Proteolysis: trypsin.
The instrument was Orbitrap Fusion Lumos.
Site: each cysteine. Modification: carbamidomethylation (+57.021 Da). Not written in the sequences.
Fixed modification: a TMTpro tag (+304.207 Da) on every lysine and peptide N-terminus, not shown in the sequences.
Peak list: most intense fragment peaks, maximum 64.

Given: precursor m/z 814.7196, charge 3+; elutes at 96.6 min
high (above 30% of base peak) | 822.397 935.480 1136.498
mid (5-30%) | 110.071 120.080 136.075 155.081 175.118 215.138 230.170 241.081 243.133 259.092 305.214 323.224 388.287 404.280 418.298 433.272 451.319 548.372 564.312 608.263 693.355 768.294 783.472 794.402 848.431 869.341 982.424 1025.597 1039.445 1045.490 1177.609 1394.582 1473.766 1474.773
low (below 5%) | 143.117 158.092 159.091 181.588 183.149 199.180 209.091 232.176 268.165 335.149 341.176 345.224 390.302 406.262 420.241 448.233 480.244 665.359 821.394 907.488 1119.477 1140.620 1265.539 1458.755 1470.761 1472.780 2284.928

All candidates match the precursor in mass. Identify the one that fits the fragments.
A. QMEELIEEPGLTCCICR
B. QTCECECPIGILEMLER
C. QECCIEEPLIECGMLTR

Best fit: A
The matched b and y ions number 17 for A, 2 for B and 2 for C.

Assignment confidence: 99%
Labelled peaks:
internal PG 155.081
y(1)-NH3 158.092
y(1) 175.118
internal LT 215.138
internal EE-H2O 241.081
internal EL 243.133
internal EE 259.092
internal PGL 268.165
cleaved tag 305.214
y(2) 335.149
b(1) 433.272
y(3) 448.233
b(2) 564.312
y(4) 608.263
a(3) 665.359
b(3) 693.355
y(5) 768.294
a(4) 794.402
b(4) 822.397
y(6) 869.341
a(5) 907.488
b(5) 935.480
y(7) 982.424
y(8) 1039.445
y(9)-NH3 1119.477
y(9) 1136.498
b(7) 1177.609
y(10) 1265.539
y(11) 1394.582